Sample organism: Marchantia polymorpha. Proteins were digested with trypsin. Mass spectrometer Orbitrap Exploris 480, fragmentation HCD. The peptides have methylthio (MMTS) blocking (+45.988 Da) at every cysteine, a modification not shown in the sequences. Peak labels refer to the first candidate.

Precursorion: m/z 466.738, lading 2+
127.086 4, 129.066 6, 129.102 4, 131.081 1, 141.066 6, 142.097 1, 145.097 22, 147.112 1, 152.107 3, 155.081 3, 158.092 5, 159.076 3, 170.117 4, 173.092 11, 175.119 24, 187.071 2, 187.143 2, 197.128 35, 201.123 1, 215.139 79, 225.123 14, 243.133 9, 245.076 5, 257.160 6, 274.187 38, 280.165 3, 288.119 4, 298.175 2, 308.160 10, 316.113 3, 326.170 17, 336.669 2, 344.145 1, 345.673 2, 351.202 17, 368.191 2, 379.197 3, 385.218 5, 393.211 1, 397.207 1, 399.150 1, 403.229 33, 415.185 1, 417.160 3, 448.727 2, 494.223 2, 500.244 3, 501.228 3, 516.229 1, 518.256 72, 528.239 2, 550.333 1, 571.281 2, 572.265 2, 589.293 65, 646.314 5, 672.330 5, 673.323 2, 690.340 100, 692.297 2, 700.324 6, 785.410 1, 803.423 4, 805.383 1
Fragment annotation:
690.340  y6
215.139  a2
518.256  y4
589.293  y5
274.187  y2
403.229  y3
175.119  y1
145.097  internal TA-CO
326.170  b3-H2O
225.123  b2-H2O
173.092  internal TA
243.133  b2
257.160  y2-NH3
672.330  y6-H2O
245.076  internal DE
158.092  y1-NH3
385.218  y3-H2O
288.119  internal TAD
803.423  y7
417.160  internal TADE
501.228  y4-NH3
155.081  internal TA-H2O
316.113  internal ADE
500.244  y4-H2O
159.076  internal AD-CO
187.071  internal AD
571.281  y5-H2O
345.673  y6²⁺
572.265  y5-NH3
336.669  y6-H2O²⁺
344.145  internal DEV
393.211  y7-H2O²⁺
415.185  internal ADEV
397.207  b4-H2O
785.410  y7-H2O
ID: ELTADEVR
Probability correct: 99%
Bonds covered: 7 of 7
Protein: Uncharacterized protein (AXG93_2381s1380, A0A176VQ56)
Neutral mass: 931.461 Da